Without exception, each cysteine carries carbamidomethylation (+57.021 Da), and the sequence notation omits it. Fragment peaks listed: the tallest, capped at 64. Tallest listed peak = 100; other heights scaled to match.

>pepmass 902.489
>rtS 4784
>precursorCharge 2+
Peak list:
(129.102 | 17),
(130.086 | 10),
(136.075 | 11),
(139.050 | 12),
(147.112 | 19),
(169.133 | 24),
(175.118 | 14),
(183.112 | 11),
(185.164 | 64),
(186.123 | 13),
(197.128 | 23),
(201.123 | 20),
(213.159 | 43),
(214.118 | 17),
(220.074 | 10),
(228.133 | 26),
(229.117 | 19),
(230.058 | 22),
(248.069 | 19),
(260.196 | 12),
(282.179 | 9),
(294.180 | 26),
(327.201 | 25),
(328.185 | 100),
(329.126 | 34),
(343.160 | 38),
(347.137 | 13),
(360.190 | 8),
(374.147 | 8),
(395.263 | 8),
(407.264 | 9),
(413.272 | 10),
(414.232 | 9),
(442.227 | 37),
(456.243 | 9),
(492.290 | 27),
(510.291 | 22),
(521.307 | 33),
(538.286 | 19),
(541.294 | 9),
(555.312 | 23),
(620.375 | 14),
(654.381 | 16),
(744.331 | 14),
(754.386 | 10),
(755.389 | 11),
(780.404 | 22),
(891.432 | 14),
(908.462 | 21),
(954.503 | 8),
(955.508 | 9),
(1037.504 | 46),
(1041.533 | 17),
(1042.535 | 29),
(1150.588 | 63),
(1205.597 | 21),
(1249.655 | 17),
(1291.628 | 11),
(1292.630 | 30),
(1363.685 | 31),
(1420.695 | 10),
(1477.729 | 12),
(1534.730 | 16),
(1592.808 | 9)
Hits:
1. LVDLNVIEQCVNLFK, probability 0.99
Elemental formula: C81H134N20O24S | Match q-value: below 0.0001 | Organism: Phaeodactylum tricornutum | Neutral mass: 1802.963 Da
Assignments: y1 147.11, y2 294.18, y3 407.26, y4 521.31, y5 620.38, y6 780.40, y7 908.46, y8 1037.50, y9 1150.59, y10 1249.66, b2 213.16, b3 328.19, b5 555.31, b6 654.38, y1-18 129.10, y1-17 130.09, y7-17 891.43, b5-17 538.29, a2 185.16, internal NV-28 186.12, internal DL-28 201.12, internal NV 214.12, internal LN 228.13, internal DL 229.12, internal LNV 327.20, internal DLN 343.16, internal CVN 374.15, internal VDLN 442.23, internal NVIE 456.24

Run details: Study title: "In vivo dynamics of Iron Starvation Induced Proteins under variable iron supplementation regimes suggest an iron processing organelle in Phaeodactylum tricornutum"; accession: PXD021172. Organism(s): Phaeodactylum tricornutum. Conditions of this sample: material: cells. The proteins were cleaved with trypsin. Instrument: Q Exactive Plus.